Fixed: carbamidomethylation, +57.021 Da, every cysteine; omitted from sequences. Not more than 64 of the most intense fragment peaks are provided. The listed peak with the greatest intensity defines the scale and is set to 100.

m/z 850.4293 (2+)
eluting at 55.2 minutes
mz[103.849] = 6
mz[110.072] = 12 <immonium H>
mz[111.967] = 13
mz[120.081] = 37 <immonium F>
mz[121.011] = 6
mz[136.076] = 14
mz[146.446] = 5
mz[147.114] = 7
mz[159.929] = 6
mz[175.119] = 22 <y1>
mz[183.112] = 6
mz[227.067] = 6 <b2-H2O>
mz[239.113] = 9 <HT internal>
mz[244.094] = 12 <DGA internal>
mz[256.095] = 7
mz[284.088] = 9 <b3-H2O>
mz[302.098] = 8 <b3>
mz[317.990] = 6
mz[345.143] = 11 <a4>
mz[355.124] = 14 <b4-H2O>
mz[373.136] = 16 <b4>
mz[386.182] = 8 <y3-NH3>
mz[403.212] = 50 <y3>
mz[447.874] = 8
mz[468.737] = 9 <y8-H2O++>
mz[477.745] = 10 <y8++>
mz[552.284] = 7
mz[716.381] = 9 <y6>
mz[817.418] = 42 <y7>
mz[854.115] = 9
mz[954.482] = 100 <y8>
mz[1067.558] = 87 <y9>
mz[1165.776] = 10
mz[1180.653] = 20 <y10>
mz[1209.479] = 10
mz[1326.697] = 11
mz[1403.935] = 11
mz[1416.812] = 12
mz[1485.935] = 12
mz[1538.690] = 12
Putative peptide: EDGAFIIHTLAEPMR
ID confidence: near certain
Backbone bonds with an ion: 9 of 14
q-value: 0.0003
Source protein: Na+/H+ antiporter NhaC (TPE_1010, S6A3F2)

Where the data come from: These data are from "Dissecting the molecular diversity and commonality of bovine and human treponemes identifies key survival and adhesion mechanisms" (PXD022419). Recorded for this sample: organism: Treponema pedis; material: cell pellet. The peptides come from proteins digested with trypsin. Tandem mass spectra were obtained on Q Exactive.